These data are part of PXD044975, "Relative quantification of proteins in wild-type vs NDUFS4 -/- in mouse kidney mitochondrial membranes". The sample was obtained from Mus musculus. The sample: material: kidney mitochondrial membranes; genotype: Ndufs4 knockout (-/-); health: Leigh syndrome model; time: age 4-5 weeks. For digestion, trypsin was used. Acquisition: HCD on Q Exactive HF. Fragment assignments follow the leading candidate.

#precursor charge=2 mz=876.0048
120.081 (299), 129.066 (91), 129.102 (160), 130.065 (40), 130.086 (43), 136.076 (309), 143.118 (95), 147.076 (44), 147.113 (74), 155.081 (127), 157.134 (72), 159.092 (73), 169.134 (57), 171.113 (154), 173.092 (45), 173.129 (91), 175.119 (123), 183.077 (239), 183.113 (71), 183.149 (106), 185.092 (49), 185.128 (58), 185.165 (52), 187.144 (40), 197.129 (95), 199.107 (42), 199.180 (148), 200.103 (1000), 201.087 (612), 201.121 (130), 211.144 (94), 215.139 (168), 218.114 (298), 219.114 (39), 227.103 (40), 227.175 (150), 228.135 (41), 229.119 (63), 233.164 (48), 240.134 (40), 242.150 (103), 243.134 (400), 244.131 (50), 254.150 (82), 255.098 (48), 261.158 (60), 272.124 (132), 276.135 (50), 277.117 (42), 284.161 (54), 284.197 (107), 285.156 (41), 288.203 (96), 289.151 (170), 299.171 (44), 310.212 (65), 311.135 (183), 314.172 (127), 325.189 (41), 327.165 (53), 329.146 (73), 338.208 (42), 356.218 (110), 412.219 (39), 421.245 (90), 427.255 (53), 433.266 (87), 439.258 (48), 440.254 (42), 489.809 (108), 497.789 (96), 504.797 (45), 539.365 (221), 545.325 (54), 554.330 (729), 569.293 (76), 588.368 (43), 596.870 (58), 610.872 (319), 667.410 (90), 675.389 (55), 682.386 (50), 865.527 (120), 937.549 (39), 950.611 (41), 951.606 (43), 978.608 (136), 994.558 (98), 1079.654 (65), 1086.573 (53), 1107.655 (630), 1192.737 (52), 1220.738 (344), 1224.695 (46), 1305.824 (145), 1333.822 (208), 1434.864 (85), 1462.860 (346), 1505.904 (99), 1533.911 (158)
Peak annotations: 218.114 y2+ +QA | 289.151 y3+ +A | 171.113 b2+ +IG | 284.197 b3+ +L | 539.365 b5+ +VR | 865.527 b9+ | 433.266 b9++ | 978.608 b10+ +L | 489.809 b10++ | 1107.655 b11+ +E | 554.330 b11++ | 1220.738 b12+ +L | 610.872 b12++ | 1333.822 b13+ +L | 667.410 b13++ | 1462.860 b14+ +E | 1533.911 b15+ +A | 200.103 y2-H2O+ | 201.087 y2-NH3+ | 272.124 y3-NH3+ | 545.325 b11-H2O++ | 143.118 a2+ | 950.611 a10+ | 1079.654 a11+ | 1192.737 a12+ | 1305.824 a13+ | 1434.864 a14+ | 1505.904 a15+ | 155.081 internal PG | 157.134 internal AL-CO | 173.092 internal TA | 185.128 internal AL | 199.180 internal LL-CO | 215.139 internal LE-CO | 227.175 internal LL | 243.134 internal LE | 311.135 internal EAQ-H2O | 314.172 internal ALE | 327.165 internal PGTA | 329.146 internal EAQ | 338.208 internal LEL-H2O | 356.218 internal LEL | 427.255 internal ALEL | 440.254 internal PGTAL | 569.293 internal PGTALE | 951.606 a10+ isotope
Proposed peptides:
1. IGLVRPGTALELLEAQA (very high)
PTMs: none
Monoisotopic mass: 1749.9989 Da
Precursor mass error: -2.2 ppm
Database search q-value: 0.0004
Measured neutral mass: 1749.995 Da
Peptide ends: one end was not made by the enzyme
Stretches of unproven order: I1-G2, V4-R5, P6-A9, Q16-A17